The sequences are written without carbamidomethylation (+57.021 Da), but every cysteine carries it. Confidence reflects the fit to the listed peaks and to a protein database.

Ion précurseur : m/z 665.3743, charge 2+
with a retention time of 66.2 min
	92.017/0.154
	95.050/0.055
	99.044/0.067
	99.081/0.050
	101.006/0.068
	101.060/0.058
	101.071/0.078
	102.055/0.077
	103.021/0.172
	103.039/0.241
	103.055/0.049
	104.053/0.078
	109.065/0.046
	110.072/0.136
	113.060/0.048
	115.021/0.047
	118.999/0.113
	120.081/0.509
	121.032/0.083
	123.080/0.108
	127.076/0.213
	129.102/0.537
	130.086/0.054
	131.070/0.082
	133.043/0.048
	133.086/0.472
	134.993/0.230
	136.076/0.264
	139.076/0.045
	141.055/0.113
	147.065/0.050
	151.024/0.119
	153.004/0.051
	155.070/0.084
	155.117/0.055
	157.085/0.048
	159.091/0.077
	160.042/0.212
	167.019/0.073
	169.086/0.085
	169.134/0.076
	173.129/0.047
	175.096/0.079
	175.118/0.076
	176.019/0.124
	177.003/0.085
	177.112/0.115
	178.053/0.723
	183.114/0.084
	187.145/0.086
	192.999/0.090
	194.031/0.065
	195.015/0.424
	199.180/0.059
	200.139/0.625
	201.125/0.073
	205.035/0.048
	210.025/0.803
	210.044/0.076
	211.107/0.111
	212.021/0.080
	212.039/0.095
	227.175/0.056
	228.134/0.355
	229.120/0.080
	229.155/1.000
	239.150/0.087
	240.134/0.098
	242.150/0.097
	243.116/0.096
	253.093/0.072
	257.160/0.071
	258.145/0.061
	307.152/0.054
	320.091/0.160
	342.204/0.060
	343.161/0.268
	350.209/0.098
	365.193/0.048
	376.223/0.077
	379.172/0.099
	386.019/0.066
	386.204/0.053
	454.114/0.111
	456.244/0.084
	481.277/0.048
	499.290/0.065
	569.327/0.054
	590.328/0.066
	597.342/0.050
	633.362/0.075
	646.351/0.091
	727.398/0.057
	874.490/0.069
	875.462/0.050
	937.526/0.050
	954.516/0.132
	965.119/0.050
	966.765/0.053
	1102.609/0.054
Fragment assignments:
229.155 → y2
376.223 → y3
633.362 → y5
874.490 → y7
1102.609 → y9
228.134 → b2
343.161 → b3
456.244 → b4
569.327 → b5
954.516 → b8
211.107 → b2-NH3
200.139 → a2
342.204 → LDL internal
386.204 → QKE internal
499.290 → LQKE internal
101.071 → Q immonium
102.055 → E immonium
120.081 → F immonium
First choice: NLDLLQKEFPL
Conf.: 0.99
Elemental formula: C62H100N14O18 | Precursor mass error: +0.0 ppm | Cleavages seen: 7 of 10 | Precursor neutral mass: 1328.734 Da | Residues the ladder does not order: N1-L2, K7-E8, P10-L11

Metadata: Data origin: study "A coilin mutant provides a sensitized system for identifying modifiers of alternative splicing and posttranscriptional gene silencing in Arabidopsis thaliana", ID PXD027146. Species sampled: Arabidopsis thaliana. Experimental condition: strain: Col-0; material: seedlings; time: 2 weeks old. Protein cleavage by trypsin. MS/MS on Q Exactive, fragmentation by HCD.